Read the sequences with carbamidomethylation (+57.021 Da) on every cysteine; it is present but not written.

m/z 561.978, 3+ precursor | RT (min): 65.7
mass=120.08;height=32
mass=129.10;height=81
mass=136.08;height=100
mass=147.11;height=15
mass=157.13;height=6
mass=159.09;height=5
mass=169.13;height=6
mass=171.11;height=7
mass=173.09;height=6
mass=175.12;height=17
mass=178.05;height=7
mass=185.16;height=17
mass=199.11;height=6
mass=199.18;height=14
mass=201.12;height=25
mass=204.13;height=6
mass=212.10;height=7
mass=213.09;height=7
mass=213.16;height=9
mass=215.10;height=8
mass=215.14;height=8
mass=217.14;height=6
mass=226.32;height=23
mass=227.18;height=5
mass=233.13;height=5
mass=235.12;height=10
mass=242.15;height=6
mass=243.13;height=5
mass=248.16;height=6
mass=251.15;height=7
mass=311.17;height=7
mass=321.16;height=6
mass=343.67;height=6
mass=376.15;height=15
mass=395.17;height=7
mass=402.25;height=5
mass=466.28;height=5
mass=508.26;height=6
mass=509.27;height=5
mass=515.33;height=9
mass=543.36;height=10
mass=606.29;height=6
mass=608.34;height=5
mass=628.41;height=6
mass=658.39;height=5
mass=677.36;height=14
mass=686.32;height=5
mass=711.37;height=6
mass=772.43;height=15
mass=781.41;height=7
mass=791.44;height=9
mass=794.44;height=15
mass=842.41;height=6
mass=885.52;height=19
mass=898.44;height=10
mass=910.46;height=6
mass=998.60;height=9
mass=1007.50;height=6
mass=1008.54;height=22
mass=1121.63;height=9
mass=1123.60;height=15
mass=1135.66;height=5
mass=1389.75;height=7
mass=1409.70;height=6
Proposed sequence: YKDAAHLLNDALAIR
Assignment confidence: 99%
Alternative assignments: none
Modified residues: none
Calculated mass: 1682.9104 Da
Species: Rattus norvegicus
Neutral mass: 1682.912 Da
Fragment assignments: Imm-Y (136.08), y1 (175.12), b6++ (343.67), DAAH internal (395.17), y5 (543.36), y6 (658.39), b6 (686.32), y7 (772.43), y8 (885.52), y9 (998.60), b9-H2O (1008.54), y10 (1135.66)

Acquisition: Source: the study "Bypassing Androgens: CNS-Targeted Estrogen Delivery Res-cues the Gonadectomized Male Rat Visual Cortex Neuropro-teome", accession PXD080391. Sample source (organism): Rattus norvegicus. The study asks how androgen deprivation by orchiectomy changes the visual cortex proteome of male Brown Norway rats. It also tests whether brain-targeted estradiol delivery from DHED prodrug eye drops reverses these changes. The discovery comparison is intact (naive) versus orchiectomized rats, n=5 each; a second set compares orchiectomized rats given DHED or vehicle eye drops for 21 days. Conditions of this sample: strain: Brown Norway; material: visual cortex. The peptides come from proteins digested with trypsin. The measurements were made on Orbitrap Exploris 480.